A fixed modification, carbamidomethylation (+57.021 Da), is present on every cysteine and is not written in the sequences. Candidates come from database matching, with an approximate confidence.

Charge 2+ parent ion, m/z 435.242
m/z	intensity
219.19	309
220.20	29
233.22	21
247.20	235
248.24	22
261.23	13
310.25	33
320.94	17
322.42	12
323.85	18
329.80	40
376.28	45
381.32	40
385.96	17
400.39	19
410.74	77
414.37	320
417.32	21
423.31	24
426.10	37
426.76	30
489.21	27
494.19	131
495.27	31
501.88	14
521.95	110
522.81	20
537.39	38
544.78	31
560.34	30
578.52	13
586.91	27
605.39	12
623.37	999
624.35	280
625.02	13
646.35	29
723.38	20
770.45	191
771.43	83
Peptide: VFELAYK, probability 0.99
PTMs: none | Bonds covered: 6 of 6 | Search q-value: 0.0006 | Observed mass: 868.469 Da | Residues whose order the peaks leave open: none
Ion assignments: a2 = 219.19 | b2 = 247.20 | y2 = 310.25 | b3 = 376.28 | y3 = 381.32 | b4 = 489.21 | y4 = 494.19 | y4 M+1 = 495.27 | b5 = 560.34 | y5-H2O = 605.39 | y5 = 623.37 | y5 M+1 = 624.35 | b6 = 723.38 | y6 = 770.45 | y6 M+1 = 771.43

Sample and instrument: Species: Magallana gigas. Recorded for this sample: material: gill mitochondria; extract: phosphoprotein-enriched mitochondrial proteins. The enzyme used for digestion was trypsin. Fragment m/z values are accurate only to about 0.5.